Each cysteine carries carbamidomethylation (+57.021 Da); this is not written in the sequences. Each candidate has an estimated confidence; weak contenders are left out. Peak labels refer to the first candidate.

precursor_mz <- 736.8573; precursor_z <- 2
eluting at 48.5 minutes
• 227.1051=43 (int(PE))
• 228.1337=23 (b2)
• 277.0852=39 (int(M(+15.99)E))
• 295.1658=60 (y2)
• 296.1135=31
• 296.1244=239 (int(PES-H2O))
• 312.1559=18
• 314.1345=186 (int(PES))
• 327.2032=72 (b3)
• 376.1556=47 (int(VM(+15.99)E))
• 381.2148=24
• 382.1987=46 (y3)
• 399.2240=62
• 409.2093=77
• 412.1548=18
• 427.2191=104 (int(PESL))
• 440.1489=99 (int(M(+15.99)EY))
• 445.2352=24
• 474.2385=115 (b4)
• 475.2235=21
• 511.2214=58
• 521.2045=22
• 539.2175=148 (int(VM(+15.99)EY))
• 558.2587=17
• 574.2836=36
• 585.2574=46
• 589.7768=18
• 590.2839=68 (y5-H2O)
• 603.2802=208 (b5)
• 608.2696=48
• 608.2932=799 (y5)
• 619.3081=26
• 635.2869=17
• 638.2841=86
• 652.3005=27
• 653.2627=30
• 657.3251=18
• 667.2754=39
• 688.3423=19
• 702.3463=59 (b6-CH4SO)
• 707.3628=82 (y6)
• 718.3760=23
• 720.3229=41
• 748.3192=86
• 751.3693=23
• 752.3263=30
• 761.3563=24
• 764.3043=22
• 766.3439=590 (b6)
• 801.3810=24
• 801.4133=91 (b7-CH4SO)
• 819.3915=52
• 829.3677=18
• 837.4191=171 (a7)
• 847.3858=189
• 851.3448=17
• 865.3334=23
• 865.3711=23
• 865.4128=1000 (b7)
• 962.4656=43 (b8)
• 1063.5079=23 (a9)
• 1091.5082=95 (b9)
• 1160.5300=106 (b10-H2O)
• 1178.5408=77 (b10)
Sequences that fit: {"NLVM(+15.99)EYVPESLY": "firm, 99%"}
PTMs: oxidation on M4
Formula: C67H101N13O22S
Calculated monoisotopic mass: 1471.6905 Da
Error: +6.5 ppm
Backbone bonds with an ion: 9 of 11
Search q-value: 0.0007
Measured neutral mass: 1471.700 Da
Residues whose order the peaks leave open: N1-L2, L11-Y12

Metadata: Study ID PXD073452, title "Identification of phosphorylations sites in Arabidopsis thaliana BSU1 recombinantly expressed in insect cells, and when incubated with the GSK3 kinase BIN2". The sample comes from Arabidopsis thaliana. Proteins were cut into peptides with chymotrypsin.